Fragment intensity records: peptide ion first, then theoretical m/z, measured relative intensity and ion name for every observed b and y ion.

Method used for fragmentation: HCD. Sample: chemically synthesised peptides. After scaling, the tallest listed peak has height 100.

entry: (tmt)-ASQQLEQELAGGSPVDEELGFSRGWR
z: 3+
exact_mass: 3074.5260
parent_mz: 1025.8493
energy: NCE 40
ms2:
- [175.119, 31, "y1"]
- [287.664, 2, "y4++"]
- [301.207, 23, "b1"]
- [331.180, 3, "y5++"]
- [361.198, 6, "y2"]
- [388.239, 21, "b2"]
- [404.714, 4, "y6++"]
- [418.220, 23, "y3"]
- [433.225, 5, "y7++"]
- [489.767, 24, "y8++"]
- [516.298, 34, "b3"]
- [554.288, 19, "y9++"]
- [574.321, 1, "y4"]
- [618.810, 66, "y10++"]
- [644.357, 100, "b4"]
- [661.353, 4, "y5"]
- [676.323, 5, "y11++"]
- [757.441, 55, "b5"]
- [774.384, 19, "y13++"]
- [808.421, 1, "y6"]
- [817.900, 6, "y14++"]
- [846.410, 5, "y15++"]
- [865.443, 7, "y7"]
- [874.921, 8, "y16++"]
- [886.483, 68, "b6"]
- [910.440, 8, "y17++"]
- [966.982, 10, "y18++"]
- [978.527, 8, "y8"]
- [1014.542, 30, "b7"]
- [1031.503, 3, "y19++"]
- [1095.532, 7, "y20++"]
- [1107.569, 5, "y9"]
- [1143.584, 45, "b8"]
- [1160.054, 5, "y21++"]
- [1216.596, 6, "y22++"]
- [1236.612, 21, "y10"]
- [1256.668, 13, "b9"]
- [1280.625, 2, "y23++"]
- [1327.706, 8, "b10"]
- [1351.639, 3, "y11"]
- [1384.727, 3, "b11"]
- [1388.170, 3, "y25++"]
- [1441.748, 3, "b12"]
- [1450.707, 2, "y12"]
- [1451.214, 4, "b25++"]
- [1528.781, 2, "b13"]
- [1547.760, 3, "y13"]

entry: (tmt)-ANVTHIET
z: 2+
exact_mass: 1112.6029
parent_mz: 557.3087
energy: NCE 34
ms2:
- [249.108, 2, "y2"]
- [362.192, 3, "y3"]
- [376.716, 100, "b5++"]
- [415.250, 5, "b2"]
- [433.258, 21, "b6++"]
- [497.780, 31, "b7++"]
- [499.251, 3, "y4"]
- [514.319, 14, "b3"]
- [615.366, 60, "b4"]
- [752.425, 21, "b5"]

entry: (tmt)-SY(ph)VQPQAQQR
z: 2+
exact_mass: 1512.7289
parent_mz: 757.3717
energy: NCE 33
ms2:
- [175.119, 58, "y1"]
- [303.178, 13, "y2"]
- [317.202, 14, "b1"]
- [431.236, 12, "y3"]
- [502.273, 14, "y4"]
- [560.232, 13, "b2"]
- [630.332, 4, "y5"]
- [659.300, 20, "b3"]
- [727.385, 83, "y6"]
- [787.359, 100, "b4"]
- [855.443, 22, "y7"]
- [954.512, 11, "y8"]
- [1012.470, 21, "b6"]
- [1197.541, 9, "y9"]
- [1211.566, 11, "b8"]

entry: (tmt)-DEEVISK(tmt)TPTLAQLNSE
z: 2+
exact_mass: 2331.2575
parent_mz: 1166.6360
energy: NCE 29
ms2:
- [235.092, 2, "y2"]
- [345.197, 15, "b1"]
- [349.135, 4, "y3"]
- [462.219, 4, "y4"]
- [474.240, 8, "b2"]
- [590.278, 5, "y5"]
- [603.282, 15, "b3"]
- [661.315, 4, "y6"]
- [680.890, 22, "b8++"]
- [702.351, 22, "b4"]
- [729.416, 2, "b9++"]
- [779.940, 16, "b10++"]
- [815.435, 22, "b5"]
- [836.482, 36, "b11++"]
- [872.001, 50, "b12++"]
- [902.467, 6, "b6"]
- [936.030, 100, "b13++"]
- [972.500, 15, "y9"]
- [992.572, 59, "b14++"]
- [1049.593, 50, "b15++"]
- [1073.547, 5, "y10"]
- [1093.109, 24, "b16++"]
- [1259.725, 11, "b7"]
- [1360.772, 18, "b8"]
- [1430.805, 3, "y11"]
- [1517.837, 9, "y12"]
- [1558.873, 2, "b10"]
- [1630.921, 3, "y13"]
- [1671.957, 3, "b11"]
- [1742.994, 5, "b12"]
- [1988.075, 2, "y16"]

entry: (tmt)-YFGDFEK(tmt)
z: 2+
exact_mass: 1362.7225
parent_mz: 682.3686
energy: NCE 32
ms2:
- [376.276, 53, "y1"]
- [393.234, 71, "b1"]
- [505.318, 16, "y2"]
- [540.302, 28, "b2"]
- [597.323, 10, "b3"]
- [652.387, 93, "y3"]
- [712.350, 100, "b4"]
- [767.414, 11, "y4"]
- [824.435, 44, "y5"]
- [859.419, 13, "b5"]
- [971.504, 69, "y6"]
- [988.461, 29, "b6"]

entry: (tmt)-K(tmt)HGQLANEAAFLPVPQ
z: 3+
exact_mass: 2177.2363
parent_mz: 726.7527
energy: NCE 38
ms2:
- [147.076, 21, "y1"]
- [244.129, 100, "y2"]
- [391.258, 1, "b3++"]
- [440.250, 2, "y4"]
- [455.287, 7, "b4++"]
- [511.829, 9, "b5++"]
- [547.348, 10, "b6++"]
- [587.428, 4, "b1"]
- [604.369, 14, "b7++"]
- [668.891, 37, "b8++"]
- [704.409, 58, "b9++"]
- [724.487, 2, "b2"]
- [739.928, 77, "b10++"]
- [813.462, 17, "b11++"]
- [870.004, 2, "b12++"]
- [1093.688, 1, "b6"]

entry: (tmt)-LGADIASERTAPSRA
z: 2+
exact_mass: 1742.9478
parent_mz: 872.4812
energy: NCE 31
ms2:
- [246.156, 2, "y2"]
- [343.254, 10, "b1"]
- [379.717, 1, "y7++"]
- [400.276, 3, "b2"]
- [430.241, 7, "y4"]
- [471.313, 4, "b3"]
- [501.278, 8, "y5"]
- [523.273, 1, "y10++"]
- [579.815, 67, "y11++"]
- [586.340, 65, "b4"]
- [602.326, 7, "y6"]
- [637.328, 3, "y12++"]
- [699.424, 4, "b5"]
- [701.358, 4, "y14++"]
- [749.907, 2, "b13++"]
- [758.427, 13, "y7"]
- [770.461, 4, "b6"]
- [827.957, 100, "b14++"]
- [857.493, 13, "b7"]
- [887.469, 1, "y8"]
- [974.501, 1, "y9"]
- [986.536, 8, "b8"]
- [1045.538, 2, "y10"]
- [1142.637, 3, "b9"]
- [1158.623, 18, "y11"]
- [1243.684, 2, "b10"]
- [1273.650, 1, "y12"]
- [1314.721, 2, "b11"]
- [1401.708, 2, "y14"]

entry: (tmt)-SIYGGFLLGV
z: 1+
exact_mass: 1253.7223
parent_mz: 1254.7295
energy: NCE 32
ms2:
- [317.202, 31, "b1"]
- [430.286, 44, "b2"]
- [593.350, 42, "b3"]
- [650.371, 25, "b4"]
- [707.393, 46, "b5"]
- [854.461, 100, "b6"]
- [967.545, 100, "b7"]
- [1080.629, 48, "b8"]
- [1137.651, 17, "b9"]

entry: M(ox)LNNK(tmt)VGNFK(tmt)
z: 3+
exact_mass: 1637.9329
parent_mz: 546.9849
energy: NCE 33
ms2:
- [261.127, 26, "b2"]
- [262.176, 1, "y2++"]
- [319.197, 2, "y3++"]
- [375.170, 8, "b3"]
- [376.276, 34, "y1"]
- [423.739, 39, "b5++"]
- [473.273, 5, "b6++"]
- [489.213, 3, "b4"]
- [501.784, 2, "b7++"]
- [523.344, 32, "y2"]
- [575.871, 22, "y6++"]
- [632.893, 41, "y7++"]
- [637.387, 25, "y3"]
- [689.914, 72, "y8++"]
- [694.409, 100, "y4"]
- [746.456, 11, "y9++"]
- [793.477, 27, "y5"]

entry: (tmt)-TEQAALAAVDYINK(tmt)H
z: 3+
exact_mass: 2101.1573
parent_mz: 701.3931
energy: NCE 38
ms2:
- [156.077, 100, "y1"]
- [257.171, 2, "y2++"]
- [314.192, 8, "y3++"]
- [331.218, 5, "b1"]
- [370.734, 4, "y4++"]
- [452.266, 5, "y5++"]
- [460.260, 5, "b2"]
- [509.780, 4, "y6++"]
- [513.335, 15, "y2"]
- [559.314, 3, "y7++"]
- [588.319, 19, "b3"]
- [627.378, 24, "y3"]
- [659.356, 34, "b4"]
- [730.393, 73, "b5"]
- [740.462, 8, "y4"]
- [843.477, 23, "b6"]
- [903.525, 7, "y5"]
- [914.514, 15, "b7"]
- [974.051, 3, "b14++"]
- [985.552, 10, "b8"]
- [1018.552, 11, "y6"]
- [1117.620, 3, "y7"]
- [1188.657, 2, "y8"]
- [1199.647, 8, "b10"]
- [1259.695, 2, "y9"]

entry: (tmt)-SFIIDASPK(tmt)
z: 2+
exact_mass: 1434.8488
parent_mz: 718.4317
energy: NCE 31
ms2:
- [316.202, 2, "y4++"]
- [317.202, 31, "b1"]
- [376.276, 12, "y1"]
- [464.271, 47, "b2"]
- [473.328, 95, "y2"]
- [560.361, 28, "y3"]
- [577.355, 63, "b3"]
- [631.398, 93, "y4"]
- [690.439, 36, "b4"]
- [746.425, 48, "y5"]
- [805.466, 100, "b5"]
- [859.509, 47, "y6"]
- [876.503, 28, "b6"]
- [963.535, 46, "b7"]
- [972.593, 21, "y7"]
- [1060.588, 1, "b8"]
- [1119.661, 15, "y8"]

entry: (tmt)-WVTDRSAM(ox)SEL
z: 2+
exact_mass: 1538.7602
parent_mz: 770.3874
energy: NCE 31
ms2:
- [132.102, 2, "y1"]
- [348.177, 7, "y3"]
- [416.250, 73, "b1"]
- [444.250, 28, "b5++"]
- [487.766, 14, "b6++"]
- [515.318, 34, "b2"]
- [523.285, 15, "b7++"]
- [596.803, 15, "b8++"]
- [616.366, 14, "b3"]
- [640.319, 8, "b9++"]
- [704.840, 59, "b10++"]
- [731.393, 100, "b4"]
- [809.382, 36, "y7"]
- [887.494, 5, "b5"]
- [1025.457, 15, "y9"]
- [1045.563, 4, "b7"]
- [1124.525, 19, "y10"]